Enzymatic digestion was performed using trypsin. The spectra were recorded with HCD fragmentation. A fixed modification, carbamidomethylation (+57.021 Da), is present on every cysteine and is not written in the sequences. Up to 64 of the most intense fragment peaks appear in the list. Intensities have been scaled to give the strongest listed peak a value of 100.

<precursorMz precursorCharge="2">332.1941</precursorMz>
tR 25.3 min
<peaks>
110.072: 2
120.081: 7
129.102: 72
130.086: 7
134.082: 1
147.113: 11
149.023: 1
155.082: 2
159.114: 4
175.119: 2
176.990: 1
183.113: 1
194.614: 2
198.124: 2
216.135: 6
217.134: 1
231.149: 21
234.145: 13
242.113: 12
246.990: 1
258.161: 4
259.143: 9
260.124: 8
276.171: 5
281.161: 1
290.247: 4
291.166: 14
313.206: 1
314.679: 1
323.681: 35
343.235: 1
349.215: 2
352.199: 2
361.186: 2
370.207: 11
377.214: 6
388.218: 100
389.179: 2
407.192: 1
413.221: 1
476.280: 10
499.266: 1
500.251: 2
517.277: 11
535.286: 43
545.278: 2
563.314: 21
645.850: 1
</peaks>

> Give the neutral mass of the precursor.
Multiplying (m/z − 1.00728) by 2 gives a neutral mass of 662.374 Da.

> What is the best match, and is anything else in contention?
KFPGSK
Reliability: secure

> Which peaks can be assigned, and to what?
imm. F = 120.08; y1-H2O = 129.10; y1-NH3 = 130.09; y1 = 147.11; internal PG = 155.08; y4^2 = 194.61; y2-H2O = 216.14; y2 = 234.15; internal PGS = 242.11; b2-H2O = 258.16; b5^2 = 259.14; b2 = 276.17; y3 = 291.17; p-NH3^2 = 323.68; y4-H2O = 370.21; y4 = 388.22; internal FPGS = 389.18; b4-NH3 = 413.22; b5-H2O = 499.27; b5-NH3 = 500.25; b5 = 517.28; y5 = 535.29

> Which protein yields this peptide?
BTB/POZ domain-containing protein KCTD14 (KCTD14, Q9BQ13), residues 53 to 58.

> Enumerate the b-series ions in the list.
b2 and b5.